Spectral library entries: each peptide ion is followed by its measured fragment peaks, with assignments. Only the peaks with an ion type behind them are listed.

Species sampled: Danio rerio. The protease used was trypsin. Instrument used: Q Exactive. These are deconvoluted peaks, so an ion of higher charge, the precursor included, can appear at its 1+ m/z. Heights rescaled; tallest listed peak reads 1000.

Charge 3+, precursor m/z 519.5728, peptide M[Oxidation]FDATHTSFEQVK
```text
* 101.071;423 [Q immonium]
* 102.055;144 [E immonium]
* 110.072;1000 [H immonium]
* 120.081;704 [F immonium]
* 129.102;746 [y1-18]
* 130.086;550 [y1-17]
* 147.113;739 [y1]
* 246.180;217 [y2]
* 267.116;348 [a2]
* 346.139;174 [b3-64]
* 479.248;232 [y8-18^2]
* 488.245;205 [y8^2]
* 503.283;134 [y4]
* 650.350;227 [y5]
* 737.384;483 [y6]
* 756.331;251 [b7-64]
* 838.429;502 [y7]
* 1076.529;121 [y9]
* 1119.474;223 [b10-64]
* 1129.561;121 [y10-18]
* 1147.574;173 [y10]
* 1244.587;171 [y11-18]
* 1262.595;213 [y11]
```
Conf.: high, 99%